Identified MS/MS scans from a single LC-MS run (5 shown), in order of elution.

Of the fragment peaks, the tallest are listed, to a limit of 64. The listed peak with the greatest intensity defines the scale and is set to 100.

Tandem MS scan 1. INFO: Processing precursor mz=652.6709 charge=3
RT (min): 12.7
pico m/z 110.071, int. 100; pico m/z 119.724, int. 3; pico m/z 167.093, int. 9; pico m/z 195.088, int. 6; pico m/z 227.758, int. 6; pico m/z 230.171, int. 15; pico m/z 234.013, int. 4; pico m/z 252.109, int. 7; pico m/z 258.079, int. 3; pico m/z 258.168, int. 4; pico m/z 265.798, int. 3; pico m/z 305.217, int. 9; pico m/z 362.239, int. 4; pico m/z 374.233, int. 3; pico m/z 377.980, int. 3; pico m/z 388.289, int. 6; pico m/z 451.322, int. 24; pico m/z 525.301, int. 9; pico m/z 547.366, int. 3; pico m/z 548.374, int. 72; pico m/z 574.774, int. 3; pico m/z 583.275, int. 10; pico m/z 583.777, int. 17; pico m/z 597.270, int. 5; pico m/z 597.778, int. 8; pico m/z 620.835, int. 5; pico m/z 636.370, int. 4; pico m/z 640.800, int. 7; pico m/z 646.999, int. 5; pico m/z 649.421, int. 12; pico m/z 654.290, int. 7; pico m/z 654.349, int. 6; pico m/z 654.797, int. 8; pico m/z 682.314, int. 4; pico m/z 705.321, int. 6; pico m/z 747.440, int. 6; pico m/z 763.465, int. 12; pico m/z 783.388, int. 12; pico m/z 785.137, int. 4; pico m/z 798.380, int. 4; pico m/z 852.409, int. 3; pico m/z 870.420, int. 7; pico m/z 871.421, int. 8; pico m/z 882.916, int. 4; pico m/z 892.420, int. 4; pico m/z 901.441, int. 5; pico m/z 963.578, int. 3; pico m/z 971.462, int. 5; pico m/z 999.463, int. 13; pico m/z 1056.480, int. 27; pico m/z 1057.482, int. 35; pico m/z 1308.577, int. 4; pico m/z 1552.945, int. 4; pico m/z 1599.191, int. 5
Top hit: (+304.21)-GYEESEGHNTPK(+304.21), probability 99%
What each peak is: 110.071 Imm-H | 167.093 internal-GH-CO | 195.088 internal-GH | 252.109 internal-HN | 305.217 tag ion | 362.239 b1 | 451.322 y1 | 525.301 b2 | 548.374 y2 | 597.270 b8²⁺ | 646.999 precursor-NH3³⁺ | 649.421 y3 | 654.290 b9²⁺ | 654.349 b3 | 654.797 b9²⁺+i | 763.465 y4 | 783.388 b4 | 852.409 b5-H2O | 870.420 b5 | 871.421 b5+i | 971.462 a6 | 999.463 b6 | 1056.480 b7 | 1057.482 b7+i

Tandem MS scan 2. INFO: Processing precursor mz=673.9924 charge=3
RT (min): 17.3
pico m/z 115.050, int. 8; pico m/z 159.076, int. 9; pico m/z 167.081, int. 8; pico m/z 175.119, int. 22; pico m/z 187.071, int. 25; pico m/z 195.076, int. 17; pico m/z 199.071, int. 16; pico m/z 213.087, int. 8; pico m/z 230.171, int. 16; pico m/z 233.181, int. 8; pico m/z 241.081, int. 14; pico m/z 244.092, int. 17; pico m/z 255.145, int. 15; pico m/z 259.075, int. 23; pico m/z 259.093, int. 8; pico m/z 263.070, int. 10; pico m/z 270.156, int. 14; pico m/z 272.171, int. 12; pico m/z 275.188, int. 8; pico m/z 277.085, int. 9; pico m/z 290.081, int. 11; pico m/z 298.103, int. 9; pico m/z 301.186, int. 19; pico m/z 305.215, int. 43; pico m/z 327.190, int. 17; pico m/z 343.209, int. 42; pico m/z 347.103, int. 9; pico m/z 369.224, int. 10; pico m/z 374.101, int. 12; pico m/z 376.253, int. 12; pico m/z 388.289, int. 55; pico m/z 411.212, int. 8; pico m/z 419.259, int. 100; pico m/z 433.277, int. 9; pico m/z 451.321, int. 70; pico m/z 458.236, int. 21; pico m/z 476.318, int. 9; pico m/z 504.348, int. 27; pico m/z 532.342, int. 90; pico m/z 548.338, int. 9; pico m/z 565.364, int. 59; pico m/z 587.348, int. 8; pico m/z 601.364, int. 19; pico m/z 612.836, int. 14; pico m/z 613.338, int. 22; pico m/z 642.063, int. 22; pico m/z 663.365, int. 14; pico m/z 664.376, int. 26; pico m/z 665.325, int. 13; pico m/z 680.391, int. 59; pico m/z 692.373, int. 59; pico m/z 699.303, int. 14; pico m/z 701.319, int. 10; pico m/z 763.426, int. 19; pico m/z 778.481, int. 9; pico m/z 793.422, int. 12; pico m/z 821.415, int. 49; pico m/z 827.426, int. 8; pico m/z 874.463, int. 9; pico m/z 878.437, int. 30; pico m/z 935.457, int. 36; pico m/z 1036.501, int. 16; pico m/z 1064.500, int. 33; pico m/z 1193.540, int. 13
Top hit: (+304.21)-NIC(+57.02)EGGEEM(+15.99)DNK(+304.21), probability 99%
What each peak is: 115.050 internal-GG | 159.076 internal-EG-CO | 187.071 internal-EG | 241.081 internal-EE-H2O | 244.092 internal-EGG | 259.075 internal-EM(+15.99)-H2O | 259.093 internal-EE | 263.070 internal-M(+15.99)D | 277.085 internal-EM(+15.99) | 290.081 internal-C(+57.02)E | 305.215 tag ion | 347.103 internal-C(+57.02)EG | 419.259 b1 | 451.321 y1 | 504.348 a2 | 532.342 b2 | 548.338 y2-NH3 | 565.364 y2 | 663.365 y3-NH3 | 664.376 a3 | 680.391 y3 | 692.373 b3 | 763.426 y4-CH4SO | 793.422 a4 | 821.415 b4 | 827.426 y4 | 878.437 b5 | 935.457 b6 | 1036.501 a7 | 1064.500 b7 | 1193.540 b8

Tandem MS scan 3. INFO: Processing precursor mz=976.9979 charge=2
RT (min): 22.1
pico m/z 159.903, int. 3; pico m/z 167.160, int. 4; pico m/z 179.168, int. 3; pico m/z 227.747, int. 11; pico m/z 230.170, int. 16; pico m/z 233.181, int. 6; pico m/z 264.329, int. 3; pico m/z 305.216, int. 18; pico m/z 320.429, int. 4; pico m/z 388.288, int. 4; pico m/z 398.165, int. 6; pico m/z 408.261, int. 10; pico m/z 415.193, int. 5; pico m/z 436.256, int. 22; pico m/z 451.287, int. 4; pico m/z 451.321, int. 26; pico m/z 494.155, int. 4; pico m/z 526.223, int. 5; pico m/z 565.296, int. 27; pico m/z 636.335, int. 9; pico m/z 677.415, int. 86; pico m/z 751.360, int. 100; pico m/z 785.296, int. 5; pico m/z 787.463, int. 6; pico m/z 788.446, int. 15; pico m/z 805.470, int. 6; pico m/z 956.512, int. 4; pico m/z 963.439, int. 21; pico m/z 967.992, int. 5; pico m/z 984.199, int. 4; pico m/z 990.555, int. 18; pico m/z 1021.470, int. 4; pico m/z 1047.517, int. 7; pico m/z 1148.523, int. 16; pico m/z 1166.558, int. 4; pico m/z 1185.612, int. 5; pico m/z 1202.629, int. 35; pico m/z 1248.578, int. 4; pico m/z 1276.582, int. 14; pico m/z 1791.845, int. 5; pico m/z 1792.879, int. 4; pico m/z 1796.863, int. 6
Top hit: (+304.21)-MEADPDGQQPEK(+304.21), probability 99%
What each peak is: 305.216 tag ion | 398.165 internal-PDGQ | 408.261 a1 | 436.256 b1 | 451.321 y1 | 526.223 internal-PDGQQ | 565.296 b2 | 636.335 b3 | 677.415 y3 | 751.360 b4 | 787.463 y4-H2O | 788.446 y4-NH3 | 805.470 y4 | 963.439 b6 | 967.992 precursor-H2O²⁺ | 990.555 y6 | 1148.523 b8 | 1185.612 y8-NH3 | 1202.629 y8 | 1248.578 a9 | 1276.582 b9

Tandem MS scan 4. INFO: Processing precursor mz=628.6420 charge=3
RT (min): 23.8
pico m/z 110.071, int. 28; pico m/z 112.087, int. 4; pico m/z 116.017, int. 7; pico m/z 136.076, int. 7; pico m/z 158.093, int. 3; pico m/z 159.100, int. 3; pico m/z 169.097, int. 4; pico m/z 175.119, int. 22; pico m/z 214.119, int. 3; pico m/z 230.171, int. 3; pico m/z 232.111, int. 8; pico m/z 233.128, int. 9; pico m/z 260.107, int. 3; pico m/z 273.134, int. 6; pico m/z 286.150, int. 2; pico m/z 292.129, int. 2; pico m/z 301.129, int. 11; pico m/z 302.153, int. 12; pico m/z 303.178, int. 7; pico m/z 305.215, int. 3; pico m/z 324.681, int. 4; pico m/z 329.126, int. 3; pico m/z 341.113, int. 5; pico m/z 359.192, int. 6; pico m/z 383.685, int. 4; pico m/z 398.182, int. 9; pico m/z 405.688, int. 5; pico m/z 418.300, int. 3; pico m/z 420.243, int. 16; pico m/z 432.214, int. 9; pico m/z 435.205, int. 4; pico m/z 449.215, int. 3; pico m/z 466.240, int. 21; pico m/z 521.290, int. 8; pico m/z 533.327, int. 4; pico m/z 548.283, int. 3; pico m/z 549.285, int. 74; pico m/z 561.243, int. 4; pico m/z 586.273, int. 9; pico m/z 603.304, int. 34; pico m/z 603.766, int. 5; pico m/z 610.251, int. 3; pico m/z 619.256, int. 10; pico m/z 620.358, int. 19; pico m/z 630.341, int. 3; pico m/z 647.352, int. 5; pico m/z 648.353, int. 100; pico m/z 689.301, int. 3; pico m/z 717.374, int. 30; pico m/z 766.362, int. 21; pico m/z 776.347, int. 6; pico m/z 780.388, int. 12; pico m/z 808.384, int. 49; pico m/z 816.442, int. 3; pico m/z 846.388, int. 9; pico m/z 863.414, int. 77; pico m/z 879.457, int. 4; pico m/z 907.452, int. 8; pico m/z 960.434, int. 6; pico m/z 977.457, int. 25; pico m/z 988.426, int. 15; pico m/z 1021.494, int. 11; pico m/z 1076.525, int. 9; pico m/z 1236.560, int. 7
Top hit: (+304.21)-DEVC(+57.02)VNPYHYQR, probability 99%
What each peak is: 110.071 Imm-H | 112.087 Imm-R-NH3 | 136.076 Imm-Y | 158.093 y1-NH3 | 175.119 y1 | 214.119 internal-VN | 232.111 internal-VC(+57.02)-CO | 260.107 internal-VC(+57.02) | 273.134 internal-YH-CO | 286.150 y2-NH3 | 292.129 internal-YQ | 301.129 internal-YH | 302.153 y4²⁺ | 303.178 y2 | 305.215 tag ion | 383.685 y5²⁺ | 398.182 internal-PYH | 420.243 b1 | 432.214 y6²⁺ | 449.215 y3-NH3 | 466.240 y3 | 521.290 a2 | 549.285 b2 | 561.243 internal-PYHY | 586.273 y4-NH3 | 603.304 y4 | 620.358 a3 | 630.341 b3-H2O | 648.353 b3 | 689.301 internal-PYHYQ | 766.362 y5 | 780.388 a4 | 808.384 b4 | 846.388 y6-NH3 | 863.414 y6 | 879.457 a5 | 907.452 b5 | 960.434 y7-NH3 | 977.457 y7 | 1021.494 b6 | 1076.525 y8 | 1236.560 y9

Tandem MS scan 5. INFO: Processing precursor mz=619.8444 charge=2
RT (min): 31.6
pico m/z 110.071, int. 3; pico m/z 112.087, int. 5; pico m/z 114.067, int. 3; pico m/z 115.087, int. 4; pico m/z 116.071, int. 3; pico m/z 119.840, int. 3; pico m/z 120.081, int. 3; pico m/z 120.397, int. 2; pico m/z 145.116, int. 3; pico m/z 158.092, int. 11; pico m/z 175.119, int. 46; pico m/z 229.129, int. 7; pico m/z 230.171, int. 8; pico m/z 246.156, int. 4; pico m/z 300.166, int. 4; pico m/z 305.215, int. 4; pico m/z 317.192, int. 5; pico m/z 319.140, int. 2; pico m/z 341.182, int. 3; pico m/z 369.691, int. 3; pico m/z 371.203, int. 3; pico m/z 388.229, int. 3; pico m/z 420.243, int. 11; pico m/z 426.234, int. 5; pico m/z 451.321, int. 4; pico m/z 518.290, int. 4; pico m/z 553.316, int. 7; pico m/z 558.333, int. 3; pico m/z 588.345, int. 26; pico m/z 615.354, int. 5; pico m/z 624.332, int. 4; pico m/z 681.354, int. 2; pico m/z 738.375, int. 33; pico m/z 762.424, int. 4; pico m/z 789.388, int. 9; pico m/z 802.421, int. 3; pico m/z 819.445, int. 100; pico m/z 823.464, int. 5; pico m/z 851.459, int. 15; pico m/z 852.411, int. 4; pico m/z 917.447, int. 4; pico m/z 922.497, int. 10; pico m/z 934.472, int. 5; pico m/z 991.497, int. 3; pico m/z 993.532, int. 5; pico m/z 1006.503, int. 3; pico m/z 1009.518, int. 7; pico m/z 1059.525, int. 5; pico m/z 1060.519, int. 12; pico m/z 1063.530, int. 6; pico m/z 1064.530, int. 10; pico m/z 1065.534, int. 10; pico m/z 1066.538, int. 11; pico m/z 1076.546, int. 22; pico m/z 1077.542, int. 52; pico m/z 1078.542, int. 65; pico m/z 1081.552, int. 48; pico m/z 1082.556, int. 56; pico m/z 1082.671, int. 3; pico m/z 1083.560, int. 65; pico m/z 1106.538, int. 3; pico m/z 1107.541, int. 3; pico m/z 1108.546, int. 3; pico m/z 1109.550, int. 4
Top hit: (+304.21)-DGFGGLAAAR, probability 99%
What each peak is: 112.087 Imm-R-NH3 | 120.081 Imm-F | 158.092 y1-NH3 | 175.119 y1 | 229.129 y2-NH3 | 246.156 y2 | 300.166 y3-NH3 | 305.215 tag ion | 317.192 y3 | 319.140 internal-GFGG | 371.203 y4-NH3 | 388.229 y4 | 420.243 b1 | 558.333 y6 | 615.354 y7 | 624.332 b3 | 681.354 b4 | 738.375 b5 | 762.424 y8 | 802.421 y9-NH3 | 819.445 y9 | 823.464 a6 | 851.459 b6 | 922.497 b7 | 993.532 b8

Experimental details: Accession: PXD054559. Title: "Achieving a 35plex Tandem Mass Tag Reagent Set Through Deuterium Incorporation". Sample from Homo sapiens. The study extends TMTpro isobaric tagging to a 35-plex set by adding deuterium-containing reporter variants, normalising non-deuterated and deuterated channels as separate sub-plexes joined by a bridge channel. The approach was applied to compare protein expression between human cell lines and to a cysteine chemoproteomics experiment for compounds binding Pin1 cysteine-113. The protease used was trypsin. Fragmentation: HCD.